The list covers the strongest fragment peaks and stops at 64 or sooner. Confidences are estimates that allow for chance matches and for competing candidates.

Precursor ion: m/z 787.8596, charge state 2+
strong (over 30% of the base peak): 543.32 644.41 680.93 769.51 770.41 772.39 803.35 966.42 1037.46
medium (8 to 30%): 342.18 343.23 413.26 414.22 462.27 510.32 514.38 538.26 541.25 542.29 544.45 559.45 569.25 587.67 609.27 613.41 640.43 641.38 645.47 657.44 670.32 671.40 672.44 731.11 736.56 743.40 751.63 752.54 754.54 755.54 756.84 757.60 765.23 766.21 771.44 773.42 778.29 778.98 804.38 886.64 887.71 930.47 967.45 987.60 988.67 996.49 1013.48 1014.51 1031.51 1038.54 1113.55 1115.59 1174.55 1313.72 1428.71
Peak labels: y4 = 462.27, y7 +PED = 803.35, y8 +Y = 966.42, y9 +A = 1037.46, y10 +H = 1174.55, y11²⁺ +W = 680.93, b4 = 538.26, b5 +A = 609.27, b6 +Y = 772.39, b9 +PED = 1113.55, b11 +AE = 1313.72, b11²⁺ = 657.44, b12 +N(deam) = 1428.71, a4 = 510.32, precursor-H2O²⁺ = 778.98, b6 isotope = 773.42, y7 isotope = 804.38, y8 isotope = 967.45, y9 isotope = 1038.54
Possible peptides:
- LTWHAYPEDAEN(deam)K | 0.99
PTMs: deamidation on N12 | Molecular formula: C71H99N17O24 | Calculated mass: 1573.7049 Da | Intensity explained: 34% | Backbone bonds with an ion: 8 of 12 | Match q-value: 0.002 | Source protein: Chromobox protein homolog 5 (CBX5, P45973) | Residues: 172-184 | Organism: Homo sapiens

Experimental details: Derived from Homo sapiens. The study maps proteins bound to the long non-coding RNA TUG1 in HEK293T cells by CRISPR-guided proximity biotinylation (CARPID) followed by quantitative mass spectrometry, under normal conditions and after camptothecin treatment. MALAT1-targeted CARPID serves as a specificity comparison. Experimental condition: strain: HEK293T; material: cells; treatment: bait: MALAT1-targeting guide RNA; method: CARPID proximity labelling, LC-MS/MS. Cleaved with trypsin. Fragment tolerance: 0.5 m/z.